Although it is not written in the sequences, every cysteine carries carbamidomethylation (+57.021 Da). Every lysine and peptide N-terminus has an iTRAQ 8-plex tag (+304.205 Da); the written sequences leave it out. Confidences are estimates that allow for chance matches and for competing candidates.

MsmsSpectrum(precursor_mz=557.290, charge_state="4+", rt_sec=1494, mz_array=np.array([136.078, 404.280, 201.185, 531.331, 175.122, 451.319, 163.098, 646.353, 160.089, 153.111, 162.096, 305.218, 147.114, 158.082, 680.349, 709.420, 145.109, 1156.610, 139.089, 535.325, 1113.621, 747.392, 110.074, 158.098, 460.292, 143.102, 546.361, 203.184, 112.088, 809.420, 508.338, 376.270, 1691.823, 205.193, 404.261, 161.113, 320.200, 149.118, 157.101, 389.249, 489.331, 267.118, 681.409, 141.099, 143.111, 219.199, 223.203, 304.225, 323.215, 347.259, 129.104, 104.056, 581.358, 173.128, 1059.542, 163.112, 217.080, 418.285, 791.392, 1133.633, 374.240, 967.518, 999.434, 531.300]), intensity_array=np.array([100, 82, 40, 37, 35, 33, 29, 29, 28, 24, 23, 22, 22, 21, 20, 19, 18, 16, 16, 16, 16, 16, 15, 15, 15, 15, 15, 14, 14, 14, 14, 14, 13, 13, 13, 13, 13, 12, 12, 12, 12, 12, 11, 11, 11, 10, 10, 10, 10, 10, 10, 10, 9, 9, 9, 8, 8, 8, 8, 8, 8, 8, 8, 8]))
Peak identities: 112.088 -> imm R-NH3 | 136.078 -> imm Y | 175.122 -> y1 | 389.249 -> y3 | 404.280 -> b1 | 460.292 -> y4 | 531.331 -> y5 | 535.325 -> b2 | 646.353 -> y6 | 747.392 -> y7 | 1059.542 -> y10 | 1156.610 -> y11 | 1691.823 -> y15
Potential peptides:
* VMYTDRPPSQTDAATLR: high
Modified residues: only the fixed ones
Formula: C88[13C]7H156N27[15N]O31S
Matched intensity: 35%
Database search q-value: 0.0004
Observed mass: 2225.131 Da
Residues the ladder does not order: Y3-R6, P8-Q10, T15-L16

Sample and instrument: Sample: Felis catus. Recorded for this sample: time: 7 days post-infection. Proteins were digested with trypsin. Instrument = TripleTOF 5600.